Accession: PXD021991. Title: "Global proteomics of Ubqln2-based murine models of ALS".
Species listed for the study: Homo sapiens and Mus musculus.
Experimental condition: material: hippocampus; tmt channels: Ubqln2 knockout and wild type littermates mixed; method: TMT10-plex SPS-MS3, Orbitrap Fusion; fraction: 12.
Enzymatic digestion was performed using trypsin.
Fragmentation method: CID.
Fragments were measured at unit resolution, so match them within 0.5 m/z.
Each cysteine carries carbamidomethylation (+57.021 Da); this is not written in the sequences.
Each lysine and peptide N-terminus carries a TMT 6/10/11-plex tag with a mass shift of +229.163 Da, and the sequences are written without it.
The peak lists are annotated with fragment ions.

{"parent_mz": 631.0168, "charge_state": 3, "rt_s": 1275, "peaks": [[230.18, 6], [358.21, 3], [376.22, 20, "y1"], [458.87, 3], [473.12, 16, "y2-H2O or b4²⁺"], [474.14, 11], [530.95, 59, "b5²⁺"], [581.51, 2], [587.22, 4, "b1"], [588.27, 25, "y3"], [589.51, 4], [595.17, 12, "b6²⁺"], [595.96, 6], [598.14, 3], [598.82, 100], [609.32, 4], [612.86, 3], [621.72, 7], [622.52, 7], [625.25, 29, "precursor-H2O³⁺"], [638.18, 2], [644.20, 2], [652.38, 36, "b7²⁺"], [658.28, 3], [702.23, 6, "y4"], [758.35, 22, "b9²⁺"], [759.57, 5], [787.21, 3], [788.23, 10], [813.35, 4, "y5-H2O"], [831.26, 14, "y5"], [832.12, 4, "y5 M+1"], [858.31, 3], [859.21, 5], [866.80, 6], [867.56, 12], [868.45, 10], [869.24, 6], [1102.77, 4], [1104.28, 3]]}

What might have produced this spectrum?
KQTEDENPDK - confident